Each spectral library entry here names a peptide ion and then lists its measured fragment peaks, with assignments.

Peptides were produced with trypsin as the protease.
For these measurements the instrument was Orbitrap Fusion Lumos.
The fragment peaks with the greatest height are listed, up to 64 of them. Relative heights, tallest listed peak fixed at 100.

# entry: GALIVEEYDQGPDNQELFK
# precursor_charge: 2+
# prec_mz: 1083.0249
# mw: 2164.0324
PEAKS
(175.119, 11)
(185.165, 6)
(197.129, 14)
(199.180, 8) int LI-28
(201.124, 5) int VE-28
(227.176, 6) int LI
(228.135, 7)
(229.118, 11) int VE
(242.150, 100) b3
(258.109, 10) int QE
(259.093, 7) int EE
(272.170, 5)
(294.182, 17) y2
(296.197, 7)
(313.224, 10)
(327.131, 6) int PDN
(327.240, 21) a4
(341.219, 12)
(343.205, 7)
(355.235, 32) b4
(358.162, 9) int VEE
(360.193, 6)
(371.192, 12) int QEL
(372.153, 5) int NQE
(407.266, 10) y3
(425.312, 6)
(426.309, 6)
(455.190, 8) int PDNQ
(470.261, 7)
(495.184, 10)
(512.213, 8)
(518.296, 5) y4-18
(536.310, 14) y4
(567.207, 5)
(584.234, 14) int PDNQE
(606.219, 7)
(623.246, 11)
(624.235, 11)
(631.346, 8)
(638.363, 13)
(641.259, 9)
(647.342, 6) y5-17
(664.369, 10) y5
(735.263, 6)
(737.309, 6)
(752.286, 15)
(778.412, 30) y6
(973.465, 5) y8-17
(990.493, 34)
(1030.469, 8)
(1039.597, 20)
(1047.512, 72) y9
(1065.608, 10)
(1066.589, 7)
(1157.558, 7) b11-18
(1158.545, 37) b11-17
(1175.567, 6) b11
(1273.575, 7) y11-17
(1290.595, 19) y11
(1453.670, 17) y12
(1463.781, 8)
(1582.715, 12) y13
(1711.761, 17) y14
(1810.817, 9) y15
Estimated confidence: secure